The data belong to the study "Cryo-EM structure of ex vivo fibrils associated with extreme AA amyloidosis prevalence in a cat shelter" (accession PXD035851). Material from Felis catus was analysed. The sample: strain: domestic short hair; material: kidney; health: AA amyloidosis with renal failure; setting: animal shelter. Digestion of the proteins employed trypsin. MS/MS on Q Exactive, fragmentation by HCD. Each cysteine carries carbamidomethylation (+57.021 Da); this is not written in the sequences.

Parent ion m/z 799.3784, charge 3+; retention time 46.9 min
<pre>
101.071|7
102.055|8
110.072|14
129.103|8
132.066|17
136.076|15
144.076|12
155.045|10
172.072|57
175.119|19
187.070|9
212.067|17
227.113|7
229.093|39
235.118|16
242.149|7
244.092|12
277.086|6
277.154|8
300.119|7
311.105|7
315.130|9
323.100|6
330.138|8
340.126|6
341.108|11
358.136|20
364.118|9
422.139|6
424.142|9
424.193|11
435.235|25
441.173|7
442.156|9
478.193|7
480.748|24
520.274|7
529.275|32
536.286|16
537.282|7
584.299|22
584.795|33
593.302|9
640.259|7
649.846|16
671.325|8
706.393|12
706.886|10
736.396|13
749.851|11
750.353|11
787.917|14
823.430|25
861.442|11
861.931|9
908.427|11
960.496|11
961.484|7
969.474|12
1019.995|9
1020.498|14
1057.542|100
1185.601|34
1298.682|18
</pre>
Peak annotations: 175.119 [y1], 435.235 [y3], 536.286 [y4], 736.396 [y6], 823.430 [y7], 960.496 [y8], 480.748 [y8^2], 1057.542 [y9], 529.275 [y9^2], 1185.601 [y10], 593.302 [y10^2], 1298.682 [y11], 649.846 [y11^2], 706.393 [y12^2], 787.917 [y13^2], 861.442 [y14^2], 969.474 [y16^2], 1019.995 [y17^2], 172.072 [b2], 229.093 [b3], 358.136 [b4], 520.274 [y9-18^2], 584.299 [y10-18^2], 584.795 [y10-17^2], 155.045 [b2-17], 212.067 [b3-17], 340.126 [b4-18], 341.108 [b4-17], 441.173 [b5-18], 442.156 [b5-17], 144.076 [a2], 330.138 [a4], 187.070 [GE internal], 235.118 [PH internal], 242.149 [IQ internal], 244.092 [GGE internal], 277.086 [EM(+15.99) internal], 277.154 [YL internal], 311.105 [M(+15.99)Y internal], 364.118 [SEM(+15.99) internal], 424.193 [M(+15.99)YL internal], 101.071 [immonium Q], 102.055 [immonium E], 110.072 [immonium H], 136.076 [immonium Y], 1020.498 [y17^2 iso1]
Proposed peptides:
1) NGGETSEM(+15.99)YLIQPHSSITPYR, 99%
Mods: oxidation on M8
Theoretical neutral mass: 2395.1114 Da
Intensity explained: 84%
Bond coverage: 16 of 20
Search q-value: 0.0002
Organism: Felis catus
Observed mass: 2395.113 Da
Stretches of unproven order: N1-G2, S6-E7, S16-I17, P19-Y20